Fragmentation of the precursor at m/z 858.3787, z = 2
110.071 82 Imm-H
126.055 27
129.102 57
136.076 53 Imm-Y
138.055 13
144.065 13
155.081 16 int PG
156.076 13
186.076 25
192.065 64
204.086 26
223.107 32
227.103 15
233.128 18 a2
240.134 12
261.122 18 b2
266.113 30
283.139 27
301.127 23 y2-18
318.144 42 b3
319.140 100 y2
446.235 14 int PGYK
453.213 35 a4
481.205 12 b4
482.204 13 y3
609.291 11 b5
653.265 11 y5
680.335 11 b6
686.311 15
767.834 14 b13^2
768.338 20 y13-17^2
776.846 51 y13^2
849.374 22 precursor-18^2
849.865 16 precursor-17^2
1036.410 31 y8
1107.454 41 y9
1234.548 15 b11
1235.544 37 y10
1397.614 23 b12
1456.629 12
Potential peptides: {"YPGYKAGYYNGYHY": 0.99}
Precursor mass error: +0.7 ppm
Bond coverage: 10 of 13
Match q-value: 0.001
Protein match: Prisilkin-39-like (LOC103518540, A0A1S3DIT0)
Location: 154-167
Residues whose order the peaks leave open: G7-Y9, N10-G11

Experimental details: Sample origin: Diaphorina citri. No protease step here; the peptides were measured undigested. Instrument for these spectra: Orbitrap Fusion Lumos.